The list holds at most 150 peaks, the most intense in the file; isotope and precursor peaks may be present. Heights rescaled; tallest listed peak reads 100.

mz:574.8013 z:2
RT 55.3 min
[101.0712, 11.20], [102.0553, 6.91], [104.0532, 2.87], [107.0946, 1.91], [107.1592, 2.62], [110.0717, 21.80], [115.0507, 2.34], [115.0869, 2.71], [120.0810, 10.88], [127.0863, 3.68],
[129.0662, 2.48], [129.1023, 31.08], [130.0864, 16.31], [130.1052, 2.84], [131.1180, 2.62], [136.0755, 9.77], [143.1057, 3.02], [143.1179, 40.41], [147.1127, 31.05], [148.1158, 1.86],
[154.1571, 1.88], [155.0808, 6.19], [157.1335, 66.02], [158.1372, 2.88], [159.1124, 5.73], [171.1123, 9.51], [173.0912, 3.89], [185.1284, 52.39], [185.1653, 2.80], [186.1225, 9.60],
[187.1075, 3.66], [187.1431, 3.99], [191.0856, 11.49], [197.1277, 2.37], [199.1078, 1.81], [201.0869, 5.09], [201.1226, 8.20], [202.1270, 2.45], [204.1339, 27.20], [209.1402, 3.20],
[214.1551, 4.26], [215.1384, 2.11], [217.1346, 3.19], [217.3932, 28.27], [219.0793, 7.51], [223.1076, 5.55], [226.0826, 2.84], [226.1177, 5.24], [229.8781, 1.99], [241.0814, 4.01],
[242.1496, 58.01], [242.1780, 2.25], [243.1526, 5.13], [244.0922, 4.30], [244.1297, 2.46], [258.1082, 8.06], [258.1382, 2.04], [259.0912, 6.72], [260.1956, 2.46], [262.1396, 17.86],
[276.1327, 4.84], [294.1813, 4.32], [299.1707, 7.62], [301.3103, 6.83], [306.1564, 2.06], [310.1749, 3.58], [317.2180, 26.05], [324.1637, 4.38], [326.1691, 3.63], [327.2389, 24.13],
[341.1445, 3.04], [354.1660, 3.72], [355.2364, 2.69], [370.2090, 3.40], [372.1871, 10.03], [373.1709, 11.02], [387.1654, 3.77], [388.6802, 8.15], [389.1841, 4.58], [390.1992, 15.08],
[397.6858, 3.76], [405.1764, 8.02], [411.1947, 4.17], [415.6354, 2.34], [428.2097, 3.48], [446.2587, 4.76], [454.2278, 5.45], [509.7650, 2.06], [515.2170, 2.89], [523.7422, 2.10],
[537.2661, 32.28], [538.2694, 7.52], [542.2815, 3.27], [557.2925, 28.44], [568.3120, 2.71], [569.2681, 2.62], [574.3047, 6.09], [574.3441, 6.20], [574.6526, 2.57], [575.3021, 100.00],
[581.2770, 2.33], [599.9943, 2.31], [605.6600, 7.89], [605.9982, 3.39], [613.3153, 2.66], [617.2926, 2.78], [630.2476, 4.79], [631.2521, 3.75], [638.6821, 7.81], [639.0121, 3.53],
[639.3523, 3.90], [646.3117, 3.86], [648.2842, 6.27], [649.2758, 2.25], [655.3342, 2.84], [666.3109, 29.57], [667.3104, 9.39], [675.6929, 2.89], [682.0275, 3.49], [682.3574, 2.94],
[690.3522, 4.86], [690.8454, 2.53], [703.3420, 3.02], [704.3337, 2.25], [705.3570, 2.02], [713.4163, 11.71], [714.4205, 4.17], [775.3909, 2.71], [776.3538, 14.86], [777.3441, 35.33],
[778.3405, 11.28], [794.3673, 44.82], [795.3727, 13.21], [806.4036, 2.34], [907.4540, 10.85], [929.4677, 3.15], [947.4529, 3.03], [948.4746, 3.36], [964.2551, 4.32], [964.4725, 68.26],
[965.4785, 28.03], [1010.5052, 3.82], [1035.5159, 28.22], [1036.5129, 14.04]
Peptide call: LAGIQEFQDK
Conf.: secure
PTMs: none
Molecular formula: C51H81N13O17
Calculated mass: 1147.5873 Da
Matched intensity: 60%
Protein match: Synaptojanin-1 (Synj1, Q8CHC4)
Location: 568-577
Taxon: Mus musculus
Precursor neutral mass: 1147.588 Da
Annotated peaks: immonium Q = 101.07 | immonium E = 102.06 | immonium F = 120.08 | int(AG) = 129.07 | y(1)-H2O = 129.10 | y(1)-NH3 = 130.09 | y(1)-H2O iso1 = 130.11 | int(GI-CO) = 143.12 | y(1) = 147.11 | y(1) iso1 = 148.12 | a(2) = 157.13 | a(2) iso1 = 158.14 | int(GI) = 171.11 | b(2) = 185.13 | a(3) = 214.16 | b(3) = 242.15 | b(3) iso1 = 243.15 | int(QD) = 244.09 | y(2)-H2O = 244.13 | int(QE) = 258.11 | y(2) = 262.14 | int(FQ) = 276.13 | int(GIQ) = 299.17 | a(4) = 327.24 | b(4) = 355.24 | int(AGIQ) = 370.21 | y(3)-H2O = 372.19 | y(3)-NH3 = 373.17 | int(QEF-H2O) = 387.17 | y(6)-H2O^2 = 388.68 | y(6)-H2O^2 iso1 = 389.18 | y(3) = 390.20 | y(6)^2 = 397.69 | int(QEF) = 405.18 | y(7)^2 = 454.23 | y(4) = 537.27 | y(4) iso1 = 538.27 | y(5)-NH3 = 649.28 | y(5) = 666.31 | y(5) iso1 = 667.31 | y(6)-H2O = 776.35 | y(6)-NH3 = 777.34 | y(6)-NH3 iso1 = 778.34 | y(6) = 794.37 | y(6) iso1 = 795.37 | y(7) = 907.45 | y(8)-NH3 = 947.45 | y(8) = 964.47 | y(8) iso1 = 965.48 | y(9) = 1035.52 | y(9) iso1 = 1036.51

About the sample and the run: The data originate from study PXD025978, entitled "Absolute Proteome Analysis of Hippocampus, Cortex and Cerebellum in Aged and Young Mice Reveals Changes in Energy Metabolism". Sample source (organism): Mus musculus. Conditions of this sample: strain: C57BL/10J; extract: SDS lysate, MED FASP LysC and trypsin digest. The digestion used trypsin. The fragmentation method was HCD, and the measurements were made on Q Exactive HF.